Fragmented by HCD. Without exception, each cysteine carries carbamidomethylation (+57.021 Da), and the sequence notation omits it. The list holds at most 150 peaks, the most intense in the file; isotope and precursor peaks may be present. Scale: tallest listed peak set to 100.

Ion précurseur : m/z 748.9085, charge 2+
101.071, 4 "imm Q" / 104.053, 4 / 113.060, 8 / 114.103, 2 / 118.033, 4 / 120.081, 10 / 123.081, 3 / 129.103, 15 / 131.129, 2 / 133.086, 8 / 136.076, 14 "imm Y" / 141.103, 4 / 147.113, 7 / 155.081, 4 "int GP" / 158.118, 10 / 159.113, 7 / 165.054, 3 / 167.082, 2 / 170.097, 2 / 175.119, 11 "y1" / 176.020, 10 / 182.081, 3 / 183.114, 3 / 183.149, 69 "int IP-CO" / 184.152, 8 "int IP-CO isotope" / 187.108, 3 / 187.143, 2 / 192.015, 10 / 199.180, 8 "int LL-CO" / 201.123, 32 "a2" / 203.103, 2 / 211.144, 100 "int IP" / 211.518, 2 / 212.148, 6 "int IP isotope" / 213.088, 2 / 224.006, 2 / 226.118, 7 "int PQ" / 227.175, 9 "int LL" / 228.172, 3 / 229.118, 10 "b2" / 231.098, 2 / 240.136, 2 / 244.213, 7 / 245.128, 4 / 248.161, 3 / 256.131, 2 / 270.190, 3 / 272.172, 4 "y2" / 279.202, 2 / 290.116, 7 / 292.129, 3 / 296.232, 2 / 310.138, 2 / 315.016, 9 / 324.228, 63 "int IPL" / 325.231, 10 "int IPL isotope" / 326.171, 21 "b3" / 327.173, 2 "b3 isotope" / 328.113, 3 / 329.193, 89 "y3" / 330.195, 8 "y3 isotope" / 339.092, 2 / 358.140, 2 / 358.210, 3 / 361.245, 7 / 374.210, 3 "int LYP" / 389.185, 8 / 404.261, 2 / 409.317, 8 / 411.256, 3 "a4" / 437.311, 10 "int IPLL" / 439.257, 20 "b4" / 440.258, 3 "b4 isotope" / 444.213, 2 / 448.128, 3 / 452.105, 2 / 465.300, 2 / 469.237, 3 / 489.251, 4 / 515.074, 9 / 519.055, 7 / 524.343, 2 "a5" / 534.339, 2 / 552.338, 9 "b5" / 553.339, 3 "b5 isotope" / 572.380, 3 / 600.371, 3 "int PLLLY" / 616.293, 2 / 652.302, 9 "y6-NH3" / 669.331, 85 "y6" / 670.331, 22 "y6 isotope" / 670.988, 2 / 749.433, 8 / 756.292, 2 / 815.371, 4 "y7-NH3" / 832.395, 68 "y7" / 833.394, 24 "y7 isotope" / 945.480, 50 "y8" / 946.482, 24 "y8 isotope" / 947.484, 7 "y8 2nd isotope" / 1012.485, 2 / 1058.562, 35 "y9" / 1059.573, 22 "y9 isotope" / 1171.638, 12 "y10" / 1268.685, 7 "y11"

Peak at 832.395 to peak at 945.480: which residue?
With a residue mass of 113.084, leucine or isoleucine (L/I) matches the gap of 113.085.

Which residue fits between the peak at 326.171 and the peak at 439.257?
The residue matching the gap of 113.086 is leucine or isoleucine (L/I), residue mass 113.084.

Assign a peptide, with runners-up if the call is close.
N[+0.9840]IPLLLYPQDGPR
Match confidence: 0.99
Competing matches: none close

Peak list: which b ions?
b2, b3, b4 and b5.